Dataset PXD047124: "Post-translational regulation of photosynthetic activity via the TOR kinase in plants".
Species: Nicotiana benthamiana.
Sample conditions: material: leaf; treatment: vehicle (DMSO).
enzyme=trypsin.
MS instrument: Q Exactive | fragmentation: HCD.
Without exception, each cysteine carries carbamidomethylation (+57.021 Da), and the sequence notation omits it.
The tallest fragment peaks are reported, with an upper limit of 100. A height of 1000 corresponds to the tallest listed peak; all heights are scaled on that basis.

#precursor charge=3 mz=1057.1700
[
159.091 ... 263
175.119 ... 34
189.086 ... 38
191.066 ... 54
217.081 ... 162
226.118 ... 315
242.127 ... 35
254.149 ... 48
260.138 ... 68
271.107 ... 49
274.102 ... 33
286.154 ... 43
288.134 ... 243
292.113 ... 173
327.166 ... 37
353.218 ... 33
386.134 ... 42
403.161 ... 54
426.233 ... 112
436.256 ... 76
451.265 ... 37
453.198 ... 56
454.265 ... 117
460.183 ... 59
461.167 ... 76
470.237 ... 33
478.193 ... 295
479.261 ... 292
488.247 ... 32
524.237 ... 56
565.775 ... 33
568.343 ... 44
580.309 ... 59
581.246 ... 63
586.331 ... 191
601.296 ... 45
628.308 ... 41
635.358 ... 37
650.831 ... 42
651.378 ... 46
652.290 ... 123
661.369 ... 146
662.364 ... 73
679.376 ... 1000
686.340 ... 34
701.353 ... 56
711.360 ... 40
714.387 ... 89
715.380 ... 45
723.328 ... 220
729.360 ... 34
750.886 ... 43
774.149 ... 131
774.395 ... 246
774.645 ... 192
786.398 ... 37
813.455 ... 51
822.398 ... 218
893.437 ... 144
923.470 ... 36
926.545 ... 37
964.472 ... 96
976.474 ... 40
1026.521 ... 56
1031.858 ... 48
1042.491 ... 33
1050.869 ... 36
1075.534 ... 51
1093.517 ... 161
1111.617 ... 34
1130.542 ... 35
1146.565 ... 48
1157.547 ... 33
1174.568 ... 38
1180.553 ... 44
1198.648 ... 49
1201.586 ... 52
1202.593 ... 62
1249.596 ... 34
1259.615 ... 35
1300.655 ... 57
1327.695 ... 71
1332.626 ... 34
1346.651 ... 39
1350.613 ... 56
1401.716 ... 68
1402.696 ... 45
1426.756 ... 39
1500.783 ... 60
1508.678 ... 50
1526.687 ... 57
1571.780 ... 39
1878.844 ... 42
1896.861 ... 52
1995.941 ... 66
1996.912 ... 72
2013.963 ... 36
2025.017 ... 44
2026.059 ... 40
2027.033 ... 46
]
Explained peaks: 191.066 = y2, 292.113 = y3, 478.193 = y4, 426.233 = b4, 580.309 = b6, 679.376 = b7, 1202.593 = b12, 1259.615 = b13, 1401.716 = b15, 1500.783 = b16, 1571.780 = b17, 274.102 = y3-H2O, 460.183 = y4-H2O, 661.369 = b7-H2O, 651.378 = a7, 254.149 = internal PGV, 327.166 = internal TPQ, 403.161 = internal WTD, 453.198 = internal PPEE, 479.261 = internal PQPGV, 488.247 = internal WTTV, 524.237 = internal PPEEA, 159.091 = W immonium
Possible sequences:
1) VTPQPGVPPEEAGAAVAAESSTGTWTTVWTDG - strong
Theoretical neutral mass: 3168.4888 Da
Mass error: -0.2 ppm
Explained intensity: 36%
Bonds covered: 11 of 31
Order not shown by the fragments: V1-Q4, P5-G6, P8-A12, A18-V28, D31-G32